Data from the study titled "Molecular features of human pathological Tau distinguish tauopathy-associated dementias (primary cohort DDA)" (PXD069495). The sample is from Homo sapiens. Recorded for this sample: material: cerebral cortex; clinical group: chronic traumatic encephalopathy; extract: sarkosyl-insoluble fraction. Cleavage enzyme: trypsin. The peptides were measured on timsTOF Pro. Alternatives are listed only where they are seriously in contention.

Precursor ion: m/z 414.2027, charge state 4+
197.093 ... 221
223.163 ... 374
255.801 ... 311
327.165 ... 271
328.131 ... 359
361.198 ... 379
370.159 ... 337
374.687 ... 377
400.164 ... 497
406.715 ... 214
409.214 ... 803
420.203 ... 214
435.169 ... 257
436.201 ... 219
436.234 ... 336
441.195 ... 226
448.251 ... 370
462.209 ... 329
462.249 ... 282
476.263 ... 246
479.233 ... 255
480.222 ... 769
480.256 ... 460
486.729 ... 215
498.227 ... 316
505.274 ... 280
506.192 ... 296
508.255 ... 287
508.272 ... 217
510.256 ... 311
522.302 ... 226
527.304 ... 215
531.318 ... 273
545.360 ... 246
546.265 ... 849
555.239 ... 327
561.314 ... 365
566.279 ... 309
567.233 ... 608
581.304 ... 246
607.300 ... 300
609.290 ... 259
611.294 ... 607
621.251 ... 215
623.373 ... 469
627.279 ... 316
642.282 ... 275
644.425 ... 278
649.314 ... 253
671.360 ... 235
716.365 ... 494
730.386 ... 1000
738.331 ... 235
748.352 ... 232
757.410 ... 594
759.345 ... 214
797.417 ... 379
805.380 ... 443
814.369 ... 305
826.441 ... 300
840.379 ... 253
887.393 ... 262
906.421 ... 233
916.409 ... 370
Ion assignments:
  546.265 y4+
  480.256 b4+
  611.294 b5+ +M
  748.352 b6+ +H
  805.380 b7+ +G
  906.421 b8+ +T
  361.198 b3-H2O+
  462.249 b4-H2O+
  400.164 int. HFD
Top candidate: HLQTMHGTTTHFDK (0.99)
Molecular formula: C71H108N22O22S | Matched intensity: 18% | Backbone bonds with an ion: 6 of 13 | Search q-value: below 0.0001 | Protein: Receptor-type tyrosine-protein phosphatase epsilon (PTPRE, P23469) | Taxon: Homo sapiens